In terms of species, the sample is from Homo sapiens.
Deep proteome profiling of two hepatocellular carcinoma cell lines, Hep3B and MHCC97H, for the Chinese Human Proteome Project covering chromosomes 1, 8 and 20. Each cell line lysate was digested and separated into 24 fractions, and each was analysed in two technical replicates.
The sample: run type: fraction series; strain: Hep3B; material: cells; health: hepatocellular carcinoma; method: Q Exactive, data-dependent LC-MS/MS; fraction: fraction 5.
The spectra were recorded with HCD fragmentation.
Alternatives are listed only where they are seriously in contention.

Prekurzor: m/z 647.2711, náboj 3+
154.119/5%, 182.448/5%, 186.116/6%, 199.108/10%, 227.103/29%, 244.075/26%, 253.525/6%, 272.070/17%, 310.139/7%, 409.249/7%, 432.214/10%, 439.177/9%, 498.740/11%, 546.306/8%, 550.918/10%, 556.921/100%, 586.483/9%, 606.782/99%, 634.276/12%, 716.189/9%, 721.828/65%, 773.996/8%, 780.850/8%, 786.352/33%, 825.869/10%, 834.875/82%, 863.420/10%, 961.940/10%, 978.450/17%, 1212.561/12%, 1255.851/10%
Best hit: [Gln->pyro-Glu]-QC[Carbamidomethyl]PETEPHDTKEENSR
Assignment confidence: 0.90
Next best: -
Modifications: cyclisation to pyroglutamate on the N-terminus and carbamidomethylation on C2 | Calculated mass: 1938.8014 Da | Precursor mass error: -5.1 ppm | Matched intensity: 81% | Organism: Homo sapiens
Marked peaks:
556.921,y14 3+
606.782,y10 2+
834.875,y14 2+
721.828,y12 2+
786.352,y13 2+
227.103,PE internal
244.075,a2
272.070,b2
978.450,y8
634.276,y5
1212.561,y10
863.420,y7
199.108,PE-CO internal
825.869,y14-H2O 2+
432.214,y7 2+